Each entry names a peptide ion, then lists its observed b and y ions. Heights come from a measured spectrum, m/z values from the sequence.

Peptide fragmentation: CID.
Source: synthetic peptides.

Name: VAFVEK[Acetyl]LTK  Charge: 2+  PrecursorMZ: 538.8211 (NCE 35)
171.113 = 13 b2
248.160 = 15 y2
318.181 = 22 b3
361.245 = 6 y3
417.250 = 15 b4
453.768 = 100 y7^2
489.287 = 5 y8^2
531.350 = 15 y4
546.292 = 2 b5
660.393 = 48 y5
716.398 = 6 b6
759.461 = 45 y6
829.482 = 25 b7
906.529 = 100 y7
930.529 = 18 b8
977.567 = 9 y8

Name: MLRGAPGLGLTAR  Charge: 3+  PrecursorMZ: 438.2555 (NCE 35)
175.119 = 1 y1
230.648 = 4 y4^2
246.156 = 10 y2
259.158 = 6 y5^2
313.676 = 4 b6^2
315.700 = 9 y6^2
342.187 = 4 b7^2
347.204 = 61 y3
392.737 = 13 y8^2
398.729 = 99 b8^2
427.239 = 42 b9^2
460.288 = 22 y4
483.781 = 54 b10^2
517.309 = 100 y5
529.292 = 8 b5
534.817 = 11 y11^2
591.359 = 3 y12^2
630.393 = 2 y6
683.366 = 14 b7
687.415 = 3 y7
796.450 = 16 b8
853.471 = 9 b9
855.505 = 1 y9

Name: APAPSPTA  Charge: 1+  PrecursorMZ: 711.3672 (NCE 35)
240.134 = 1 b3
288.155 = 50 y3
337.187 = 1 b4
375.187 = 6 y4
424.219 = 15 b5
472.240 = 100 y5
521.272 = 2 b6
543.277 = 21 y6
622.320 = 12 b7
640.330 = 10 y7

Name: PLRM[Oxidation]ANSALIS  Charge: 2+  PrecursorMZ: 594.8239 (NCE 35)
219.134 = 3 y2
350.184 = 3 b6^2
367.245 = 5 b3
393.700 = 3 b7^2
429.219 = 16 b8^2
485.761 = 100 b9^2
490.287 = 5 y5
514.281 = 2 b4
542.303 = 83 b10^2
546.298 = 1 y10^2
585.318 = 19 b5
675.367 = 1 y7
699.361 = 5 b6
786.393 = 2 b7
857.430 = 8 b8
970.514 = 22 b9

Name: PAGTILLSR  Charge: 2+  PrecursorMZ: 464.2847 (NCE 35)
169.097 = 18 b2
175.119 = 2 y1
226.119 = 7 b3
262.151 = 13 y2
327.166 = 14 b4
375.235 = 18 y3
440.250 = 13 b5
488.319 = 47 y4
553.334 = 11 b6
601.403 = 35 y5
666.419 = 5 b7
702.451 = 10 y6
753.451 = 1 b8
759.472 = 100 y7
830.509 = 29 y8

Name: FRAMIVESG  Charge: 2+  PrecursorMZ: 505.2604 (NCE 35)
163.071 = 16 y2
292.114 = 15 y3
304.177 = 3 b2
359.707 = 3 b6^2
375.214 = 3 b3
391.182 = 17 y4
424.228 = 21 b7^2
431.726 = 2 y8^2
467.744 = 100 b8^2
619.338 = 37 b5
635.307 = 2 y6
706.344 = 4 y7
718.407 = 64 b6
847.449 = 75 b7

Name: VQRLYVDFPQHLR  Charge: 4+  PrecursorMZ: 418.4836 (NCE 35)
175.119 = 2 y1
192.621 = 1 b3^2
213.135 = 2 y3^2
228.134 = 2 b2
249.163 = 4 b4^2
277.164 = 2 y4^2
288.203 = 3 y2
325.690 = 21 y5^2
330.695 = 11 b5^2
337.851 = 4 y8^3
380.229 = 5 b6^2
384.235 = 3 b3
392.205 = 2 y9^3
399.224 = 39 y6^2
425.262 = 8 y3
437.743 = 10 b7^2
456.738 = 29 y7^2
461.910 = 4 b11^3
481.933 = 40 y11^3
497.319 = 8 b4
506.272 = 35 y8^2
511.277 = 6 b8^2
524.620 = 100 y12^3
553.320 = 3 y4
587.804 = 7 y9^2
650.373 = 8 y5
660.383 = 12 b5
759.451 = 2 b6

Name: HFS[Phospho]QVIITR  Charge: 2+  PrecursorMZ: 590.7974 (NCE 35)
175.119 = 48 y1
276.167 = 35 y2
285.135 = 100 b2
301.205 = 2 y5^2
365.235 = 2 y6^2
389.251 = 55 y3
396.676 = 3 b6^2
452.133 = 3 b3
453.218 = 4 b7^2
502.335 = 45 y4
503.742 = 11 b8^2
522.268 = 11 y8^2
580.192 = 3 b4
601.403 = 20 y5
679.260 = 24 b5
729.462 = 58 y6
792.344 = 30 b6
896.460 = 45 y7
905.428 = 19 b7
1006.476 = 3 b8
1043.529 = 11 y8

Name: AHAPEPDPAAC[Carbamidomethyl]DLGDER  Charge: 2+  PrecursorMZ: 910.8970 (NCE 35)
280.140 = 12 b3
304.162 = 11 y2
476.210 = 2 y4
506.236 = 9 b5
552.243 = 3 y10^2
589.294 = 19 y5
658.283 = 10 y12^2
704.321 = 2 y6
718.315 = 43 b7
722.804 = 1 y13^2
771.330 = 16 y14^2
806.849 = 58 y15^2
864.352 = 5 y7
875.378 = 4 y16^2
886.405 = 3 b9
935.389 = 3 y8
957.442 = 2 b10
1006.426 = 2 y9
1103.479 = 100 y10
1117.473 = 1 b11
1218.505 = 2 y11
1232.500 = 20 b12
1315.558 = 32 y12
1345.584 = 2 b13
1444.601 = 2 y13
1517.633 = 20 b15
1541.654 = 61 y14
1612.691 = 14 y15
1646.675 = 2 b16

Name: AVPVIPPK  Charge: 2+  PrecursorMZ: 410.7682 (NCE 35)
171.113 = 4 b2
244.166 = 3 y2
325.715 = 100 y6^2
341.218 = 1 y3
367.234 = 3 b4
480.318 = 1 b5
577.371 = 2 b6
650.424 = 14 y6

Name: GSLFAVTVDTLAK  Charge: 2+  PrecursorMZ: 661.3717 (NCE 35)
218.150 = 4 y2
258.145 = 3 b3
331.234 = 4 y3
405.213 = 9 b4
432.282 = 14 y4
459.269 = 2 y9^2
476.250 = 21 b5
532.803 = 3 y10^2
547.309 = 43 y5
575.319 = 45 b6
589.345 = 9 y11^2
646.377 = 37 y6
676.366 = 14 b7
747.425 = 100 y7
775.435 = 14 b8
846.493 = 65 y8
890.462 = 9 b9
917.530 = 46 y9
991.509 = 3 b10
1064.599 = 20 y10
1104.594 = 6 b11
1175.631 = 9 b12